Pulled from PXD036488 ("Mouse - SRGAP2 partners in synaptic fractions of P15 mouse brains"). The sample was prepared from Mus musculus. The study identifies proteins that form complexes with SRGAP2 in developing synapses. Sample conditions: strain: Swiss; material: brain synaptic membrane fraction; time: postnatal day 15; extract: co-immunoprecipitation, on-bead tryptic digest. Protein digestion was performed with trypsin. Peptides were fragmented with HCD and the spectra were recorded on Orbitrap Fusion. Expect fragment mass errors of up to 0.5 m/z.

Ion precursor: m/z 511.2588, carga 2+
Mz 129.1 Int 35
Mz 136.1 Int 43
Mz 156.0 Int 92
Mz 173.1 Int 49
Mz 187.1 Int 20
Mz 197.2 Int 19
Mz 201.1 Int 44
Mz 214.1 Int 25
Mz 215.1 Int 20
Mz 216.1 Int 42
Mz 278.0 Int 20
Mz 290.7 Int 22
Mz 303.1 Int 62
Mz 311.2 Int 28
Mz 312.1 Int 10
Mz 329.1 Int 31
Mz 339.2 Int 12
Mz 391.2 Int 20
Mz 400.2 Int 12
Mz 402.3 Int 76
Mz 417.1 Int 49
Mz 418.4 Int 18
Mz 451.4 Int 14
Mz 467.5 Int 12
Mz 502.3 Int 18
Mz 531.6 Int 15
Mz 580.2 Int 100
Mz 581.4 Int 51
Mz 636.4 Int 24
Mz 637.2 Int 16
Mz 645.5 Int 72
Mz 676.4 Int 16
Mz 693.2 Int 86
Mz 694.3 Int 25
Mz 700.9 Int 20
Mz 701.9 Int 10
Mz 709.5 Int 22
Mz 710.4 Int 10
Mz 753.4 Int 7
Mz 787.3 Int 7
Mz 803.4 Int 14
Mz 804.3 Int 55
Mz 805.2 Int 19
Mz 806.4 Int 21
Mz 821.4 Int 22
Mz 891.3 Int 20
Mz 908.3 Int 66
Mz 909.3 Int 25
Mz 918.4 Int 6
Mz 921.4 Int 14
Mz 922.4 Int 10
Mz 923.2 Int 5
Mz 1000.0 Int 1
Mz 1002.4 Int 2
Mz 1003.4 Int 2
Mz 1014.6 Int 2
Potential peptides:
* LSQLYNFH (confidence 99%)
Calculated monoisotopic mass: 1020.5029 Da
Matched intensity: 59%
Cleavages seen: 7 of 7
Protein: SLIT-ROBO Rho GTPase activating protein 2 (Srgap2, A0A087WS73)
Residues: 260-267
Organism: Mus musculus
Order not shown by the fragments: none
Labelled peaks: 136.1 -> imm(Y) | 156.0 -> y1 | 173.1 -> a2 | 201.1 -> b2 | 290.7 -> y4^2 | 303.1 -> y2 | 311.2 -> b3-H2O | 329.1 -> b3 | 400.2 -> y3-NH3 | 417.1 -> y3 | 502.3 -> p-H2O^2 | 580.2 -> y4 | 581.4 -> y4 M+1 | 693.2 -> y5 | 694.3 -> y5 M+1 | 803.4 -> y6-H2O | 804.3 -> y6-NH3 | 805.2 -> y6-NH3 M+1 | 821.4 -> y6 | 908.3 -> y7 | 909.3 -> y7 M+1